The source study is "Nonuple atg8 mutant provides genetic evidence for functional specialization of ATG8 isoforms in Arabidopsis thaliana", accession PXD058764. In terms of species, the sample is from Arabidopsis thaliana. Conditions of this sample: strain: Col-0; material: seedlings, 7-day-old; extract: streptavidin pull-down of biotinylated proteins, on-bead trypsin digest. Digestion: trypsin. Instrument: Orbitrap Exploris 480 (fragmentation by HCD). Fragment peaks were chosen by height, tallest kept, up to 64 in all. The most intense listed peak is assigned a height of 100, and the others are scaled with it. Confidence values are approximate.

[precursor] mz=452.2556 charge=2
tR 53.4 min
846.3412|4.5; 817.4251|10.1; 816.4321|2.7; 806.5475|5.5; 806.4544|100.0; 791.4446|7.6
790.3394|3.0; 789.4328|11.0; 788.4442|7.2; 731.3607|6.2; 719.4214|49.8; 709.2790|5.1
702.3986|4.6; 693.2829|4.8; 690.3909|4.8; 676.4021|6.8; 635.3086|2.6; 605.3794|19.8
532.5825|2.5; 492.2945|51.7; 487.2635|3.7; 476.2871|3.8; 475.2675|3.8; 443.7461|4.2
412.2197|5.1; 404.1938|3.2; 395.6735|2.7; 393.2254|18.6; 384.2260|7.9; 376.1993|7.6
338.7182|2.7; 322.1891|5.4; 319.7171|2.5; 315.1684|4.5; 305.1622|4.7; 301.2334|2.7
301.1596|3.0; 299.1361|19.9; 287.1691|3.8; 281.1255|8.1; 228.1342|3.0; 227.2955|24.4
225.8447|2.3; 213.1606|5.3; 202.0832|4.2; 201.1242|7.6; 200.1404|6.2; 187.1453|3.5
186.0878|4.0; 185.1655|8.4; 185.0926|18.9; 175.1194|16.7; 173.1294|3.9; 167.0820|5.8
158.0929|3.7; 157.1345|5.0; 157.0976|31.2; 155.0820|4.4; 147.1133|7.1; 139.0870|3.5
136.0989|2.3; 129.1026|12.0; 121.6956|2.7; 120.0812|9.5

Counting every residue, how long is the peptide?
Residues: 8.

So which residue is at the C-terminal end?
Arginine (R)

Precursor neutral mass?
902.497 Da [(m/z − 1.00728) × 2].

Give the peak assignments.
175.1194 is y1 +R, 322.1891 is y2 +F, 393.2254 is y3 +A, 492.2945 is y4 +V, 605.3794 is y5 +I, 719.4214 is y6 +N, 806.4544 is y7 +S, 185.0926 is b2 +PS, 299.1361 is b3 +N, 412.2197 is b4 +I, 158.0929 is y1-NH3, 305.1622 is y2-NH3, 376.1993 is y3-NH3, 475.2675 is y4-NH3, 702.3986 is y6-NH3, 788.4442 is y7-H2O, 789.4328 is y7-NH3, 167.0820 is b2-H2O, 281.1255 is b3-H2O, 157.0976 is a2, 384.2260 is a4, 443.7461 is parent-NH3++, 185.1655 is internal IV-CO, 200.1404 is internal NI-CO, 202.0832 is internal SN, 213.1606 is internal IV, 228.1342 is internal NI, 315.1684 is internal SNI, 120.0812 is Imm-F

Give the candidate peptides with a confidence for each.
PSNIVAFR
Estimated confidence: 0.99
Runners-up: none

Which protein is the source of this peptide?
Transcriptional elongation regulator MINIYO (IYO, Q8GYU3), residues 509 to 516 (other genes whose proteins hold it: 3).